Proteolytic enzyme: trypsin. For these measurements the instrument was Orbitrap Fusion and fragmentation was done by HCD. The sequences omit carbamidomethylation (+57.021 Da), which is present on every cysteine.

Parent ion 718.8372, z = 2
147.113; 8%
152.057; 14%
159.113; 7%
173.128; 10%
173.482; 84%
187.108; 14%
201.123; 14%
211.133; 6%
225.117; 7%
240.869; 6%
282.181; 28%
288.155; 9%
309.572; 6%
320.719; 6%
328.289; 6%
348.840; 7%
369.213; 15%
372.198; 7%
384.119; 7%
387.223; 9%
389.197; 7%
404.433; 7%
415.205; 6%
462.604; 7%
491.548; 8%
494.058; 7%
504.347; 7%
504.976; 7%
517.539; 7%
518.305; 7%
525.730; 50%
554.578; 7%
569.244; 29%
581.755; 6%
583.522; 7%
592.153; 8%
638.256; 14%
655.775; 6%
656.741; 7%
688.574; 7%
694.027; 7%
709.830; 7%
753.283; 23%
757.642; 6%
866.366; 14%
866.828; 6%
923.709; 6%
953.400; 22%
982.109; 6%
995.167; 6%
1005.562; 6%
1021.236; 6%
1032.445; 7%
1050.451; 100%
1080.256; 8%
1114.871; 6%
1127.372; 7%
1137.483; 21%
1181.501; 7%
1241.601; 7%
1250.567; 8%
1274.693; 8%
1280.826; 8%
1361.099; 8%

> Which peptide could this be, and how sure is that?
1. VSLSPSLDSCESR, probability 99%

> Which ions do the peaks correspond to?
1050.451 y9, 525.730 y9 2+, 569.244 y10 2+, 282.181 b3-H2O, 753.283 y6, 953.400 y8, 1137.483 y10, 369.213 b4-H2O, 638.256 y5, 866.366 y7, 201.123 int(SL), 187.108 b2, 173.128 int(SL-CO), 288.155 int(SLS), 387.223 b4, 1250.567 y11, 709.830 prec-H2O 2+, 1032.445 y9-H2O, 159.113 a2

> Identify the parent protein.
Nudix hydrolase domain-containing protein (CHLRE_13g582201v5, A0A2K3D0H1), residues 63 to 75.